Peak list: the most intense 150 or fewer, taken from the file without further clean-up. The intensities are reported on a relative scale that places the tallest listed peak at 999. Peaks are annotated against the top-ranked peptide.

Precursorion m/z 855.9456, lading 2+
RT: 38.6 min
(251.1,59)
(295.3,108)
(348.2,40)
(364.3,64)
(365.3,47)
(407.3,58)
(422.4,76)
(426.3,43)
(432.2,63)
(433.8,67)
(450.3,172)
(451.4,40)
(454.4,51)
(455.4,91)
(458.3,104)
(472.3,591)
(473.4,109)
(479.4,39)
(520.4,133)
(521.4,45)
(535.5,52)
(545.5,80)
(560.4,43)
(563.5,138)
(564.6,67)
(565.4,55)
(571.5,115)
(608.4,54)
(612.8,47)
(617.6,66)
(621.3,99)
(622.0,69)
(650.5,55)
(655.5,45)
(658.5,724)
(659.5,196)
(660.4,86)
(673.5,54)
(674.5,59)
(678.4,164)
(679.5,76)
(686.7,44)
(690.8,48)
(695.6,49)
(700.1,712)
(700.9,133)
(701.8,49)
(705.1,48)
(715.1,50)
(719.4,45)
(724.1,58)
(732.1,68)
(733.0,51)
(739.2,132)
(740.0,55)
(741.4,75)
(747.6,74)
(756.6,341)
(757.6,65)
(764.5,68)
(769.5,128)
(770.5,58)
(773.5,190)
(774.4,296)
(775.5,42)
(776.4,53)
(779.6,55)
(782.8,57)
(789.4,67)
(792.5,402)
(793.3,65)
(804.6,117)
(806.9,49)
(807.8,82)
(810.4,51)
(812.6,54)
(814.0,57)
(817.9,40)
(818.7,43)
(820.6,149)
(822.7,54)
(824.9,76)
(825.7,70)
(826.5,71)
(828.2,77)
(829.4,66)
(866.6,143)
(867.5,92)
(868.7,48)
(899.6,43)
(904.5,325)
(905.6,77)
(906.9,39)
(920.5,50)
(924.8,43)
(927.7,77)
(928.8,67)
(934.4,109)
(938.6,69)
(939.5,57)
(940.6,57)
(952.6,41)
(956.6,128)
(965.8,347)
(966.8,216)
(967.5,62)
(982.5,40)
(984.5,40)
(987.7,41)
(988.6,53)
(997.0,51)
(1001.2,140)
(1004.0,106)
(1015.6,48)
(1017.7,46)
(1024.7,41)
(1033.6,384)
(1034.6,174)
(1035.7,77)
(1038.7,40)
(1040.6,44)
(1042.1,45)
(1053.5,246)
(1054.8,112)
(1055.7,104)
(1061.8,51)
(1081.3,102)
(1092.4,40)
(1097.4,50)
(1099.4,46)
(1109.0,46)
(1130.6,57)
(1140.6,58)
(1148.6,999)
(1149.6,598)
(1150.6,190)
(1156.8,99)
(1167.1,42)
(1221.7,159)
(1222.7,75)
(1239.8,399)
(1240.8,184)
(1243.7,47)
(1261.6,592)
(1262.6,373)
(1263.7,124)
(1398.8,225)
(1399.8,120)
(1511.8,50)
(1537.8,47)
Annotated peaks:
* 472.3 = y4
* 571.5 = y5
* 658.5 = y6
* 773.5 = y7
* 904.5 = y8
* 1033.6 = y9
* 1148.6 = y10
* 1261.6 = y11
* 1398.8 = y12
* 700.1 = y12²⁺
* 1511.8 = y13
* 756.6 = y13²⁺
* 820.6 = y14²⁺
* 450.3 = b4
* 563.5 = b5
* 678.4 = b6
* 938.6 = b8
* 1053.5 = b9
* 1140.6 = b10
* 1239.8 = b11
* 455.4 = y4-NH3
* 1015.6 = y9-H2O
* 1130.6 = y10-H2O
* 1243.7 = y11-H2O
* 295.3 = b3-H2O
* 545.5 = b5-H2O
* 789.4 = b7-H2O
* 920.5 = b8-H2O
* 1221.7 = b11-H2O
* 422.4 = a4
* 535.5 = a5
* 650.5 = a6
* 451.4 = b4 13C
* 473.4 = y4 13C
* 564.6 = b5 13C
* 659.5 = y6 13C
* 679.5 = b6 13C
* 905.6 = y8 13C
* 1034.6 = y9 13C
* 1149.6 = y10 13C
* 1240.8 = b11 13C
* 1262.6 = y11 13C
* 1399.8 = y12 13C
Best candidate: AKLHIDEMDSVPTVR (confidence 0.99)
Monoisotopic mass: 1709.8771 Da; Precursor error: -0.2 ppm; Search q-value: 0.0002; From protein: Vascular cell adhesion protein 1 (VCAM1, P19320); Residues: 197-211; Protein's organism: Homo sapiens; Residues the ladder does not order: P12-R15

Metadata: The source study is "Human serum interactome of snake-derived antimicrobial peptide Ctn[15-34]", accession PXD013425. Sample: Homo sapiens. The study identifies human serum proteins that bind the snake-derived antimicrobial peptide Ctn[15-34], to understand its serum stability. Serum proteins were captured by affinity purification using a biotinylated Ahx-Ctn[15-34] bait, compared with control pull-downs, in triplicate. Enzymatic digestion was performed using trypsin. The peptide ions were fragmented by CID; the mass spectrometer was LTQ Orbitrap Velos. Fragments were measured at unit resolution, so match them within 0.5 m/z.